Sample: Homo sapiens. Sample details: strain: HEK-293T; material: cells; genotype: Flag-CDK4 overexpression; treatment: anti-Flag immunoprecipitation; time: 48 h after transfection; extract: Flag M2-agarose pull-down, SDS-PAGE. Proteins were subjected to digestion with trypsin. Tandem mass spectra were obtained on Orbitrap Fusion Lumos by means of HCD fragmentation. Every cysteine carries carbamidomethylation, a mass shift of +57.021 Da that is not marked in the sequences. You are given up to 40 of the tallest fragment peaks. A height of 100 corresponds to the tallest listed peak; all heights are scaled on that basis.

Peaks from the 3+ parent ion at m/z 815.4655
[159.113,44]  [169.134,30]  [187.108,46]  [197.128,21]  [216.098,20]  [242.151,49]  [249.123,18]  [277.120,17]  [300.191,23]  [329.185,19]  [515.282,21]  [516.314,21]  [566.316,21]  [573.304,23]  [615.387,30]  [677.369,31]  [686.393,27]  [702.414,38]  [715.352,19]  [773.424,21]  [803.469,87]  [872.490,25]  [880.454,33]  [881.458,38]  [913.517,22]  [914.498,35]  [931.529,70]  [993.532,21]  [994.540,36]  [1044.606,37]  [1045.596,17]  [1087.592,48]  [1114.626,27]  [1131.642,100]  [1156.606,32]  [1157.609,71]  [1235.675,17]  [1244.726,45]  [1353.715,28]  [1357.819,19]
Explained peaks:
y4: 516.314
y5 +V: 615.387
y6 +S: 702.414
y7 +T: 803.469
y8 +Q: 931.529
y9 +L: 1044.606
y10 +S: 1131.642
y10^2: 566.316
y11 +L: 1244.726
y12 +I: 1357.819
b2 +SV: 187.108
b3 +L: 300.191
b5 +QS: 515.282
b8 +PLF: 872.490
b10 +SQ: 1087.592
y8-H2O: 913.517
y8-NH3: 914.498
y10-NH3: 1114.626
a2: 159.113
QS internal: 216.098
LQ internal: 242.151
LQS internal: 329.185
PLFSQ internal: 573.304
PLFSQI internal: 686.393
Plausible peptides:
* SVLQSPLFSQILSLQTSVQQLK	high
Chemical formula: C110H186N28O34; Calculated mass: 2443.3686 Da; Mass error: +2.5 ppm; Bonds covered: 13 of 21; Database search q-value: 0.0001; Taxon: Homo sapiens; Neutral mass: 2443.375 Da; Order taken from the database: S1-V2, Q4-S5, P6-F8, S9-Q10, Q19-K22